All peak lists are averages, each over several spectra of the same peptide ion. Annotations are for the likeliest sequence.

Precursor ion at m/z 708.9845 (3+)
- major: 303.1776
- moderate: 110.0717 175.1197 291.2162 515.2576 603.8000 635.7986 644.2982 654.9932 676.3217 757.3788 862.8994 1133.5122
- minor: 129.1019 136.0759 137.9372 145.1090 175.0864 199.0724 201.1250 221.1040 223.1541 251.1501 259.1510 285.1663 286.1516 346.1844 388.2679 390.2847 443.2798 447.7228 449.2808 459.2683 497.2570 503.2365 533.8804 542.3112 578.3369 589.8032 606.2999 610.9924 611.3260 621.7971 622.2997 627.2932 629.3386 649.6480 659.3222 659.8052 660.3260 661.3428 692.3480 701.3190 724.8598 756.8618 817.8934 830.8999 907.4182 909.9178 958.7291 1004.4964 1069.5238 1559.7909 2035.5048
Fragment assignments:
y1	175.1197
y2	303.1776
y4	515.2576
y5	644.2982
y6	757.3788
y7++	447.7228
b1	259.1510
b2	346.1844
b3	459.2683
b4	606.2999
y2-H2O	285.1663
y2-NH3	286.1516
y8-H2O++	503.2365
b4-CH4SO	542.3112
b8-H3PO4	1004.4964
b9-H3PO4	1133.5122
b10-H3PO4++	635.7986
b11-H3PO4++	692.3480
b12-H3PO4++	756.8618
b14-H3PO4++	862.8994
parent-H3PO4+++	676.3217
SL internal	201.1250
HL-CO internal	223.1541
HL internal	251.1501
immonium H	110.0717
whole tag	145.1090
Top hit: [+144.1021]-NSLM[+15.9949]S[+79.9663]LSEEHLEPDQR
Probability: 0.50
Other possibilities: [+144.1021]-NSLM[+15.9949]SLS[+79.9663]EEHLEPDQR 0.45
From protein: A-kinase anchor protein 13 (Akap13, E9Q394)
Organism: Mus musculus

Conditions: The sample is from Mus musculus. Spectra were acquired by HCD fragmentation.